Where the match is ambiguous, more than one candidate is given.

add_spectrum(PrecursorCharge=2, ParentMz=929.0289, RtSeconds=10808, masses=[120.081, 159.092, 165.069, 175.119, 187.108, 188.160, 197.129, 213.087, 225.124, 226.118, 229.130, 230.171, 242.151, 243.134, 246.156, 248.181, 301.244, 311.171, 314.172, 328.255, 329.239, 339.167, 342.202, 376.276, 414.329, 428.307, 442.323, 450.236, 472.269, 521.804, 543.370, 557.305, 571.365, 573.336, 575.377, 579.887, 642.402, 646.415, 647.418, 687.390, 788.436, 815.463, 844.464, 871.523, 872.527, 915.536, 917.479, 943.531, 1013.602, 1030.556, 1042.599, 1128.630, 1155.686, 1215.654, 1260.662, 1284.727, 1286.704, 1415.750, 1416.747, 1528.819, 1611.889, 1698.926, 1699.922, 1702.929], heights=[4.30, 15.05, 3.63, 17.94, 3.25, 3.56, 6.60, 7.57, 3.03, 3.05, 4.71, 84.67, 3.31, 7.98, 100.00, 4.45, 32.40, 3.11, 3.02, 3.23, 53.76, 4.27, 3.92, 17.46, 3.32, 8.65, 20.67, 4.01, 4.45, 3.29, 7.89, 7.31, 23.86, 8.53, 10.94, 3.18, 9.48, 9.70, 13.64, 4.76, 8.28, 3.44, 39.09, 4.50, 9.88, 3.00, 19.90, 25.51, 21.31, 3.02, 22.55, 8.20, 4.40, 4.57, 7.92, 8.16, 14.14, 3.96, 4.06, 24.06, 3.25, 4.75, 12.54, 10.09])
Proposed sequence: [+229.1629]-VIEASDVVLEVLDAR
Certainty: 99%
Chemical formula: C79[13C]4H142N19[15N]O27 | Theoretical neutral mass: 1856.0458 Da | Intensity explained: 71% | Bond coverage: 12 of 14 | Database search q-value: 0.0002 | Organism: Homo sapiens | Observed mass: 1856.043 Da | Order not fixed by the main ion series: V11-D13
Fragment annotation:
175.119 y1
225.124 int. IE-H2O
229.130 y2-NH3
230.171 cleaved tag
243.134 int. IE
246.156 y2
301.244 a1
314.172 int. IEA
329.239 b1
342.202 int. VLE
414.329 a2
442.323 b2
543.370 a3
571.365 b3
573.336 y5
642.402 b4
815.463 y7
844.464 b6
915.536 a7
943.531 b7
1013.602 y9
1042.599 b8
1128.630 y10
1155.686 b9
1215.654 y11
1284.727 b10
1286.704 y12
1415.750 y13
1416.747 y13 iso1
1528.819 y14
1611.889 b13

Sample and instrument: Source organism: Homo sapiens. Sample conditions: material: lung tissue; clinical group: never-smoker lung adenocarcinoma without EGFR or ALK alteration; extract: tryptic peptides, high-pH reversed-phase fraction, global proteome; fraction: 13. Digestion protease: trypsin. Run on Q Exactive, fragmented with HCD.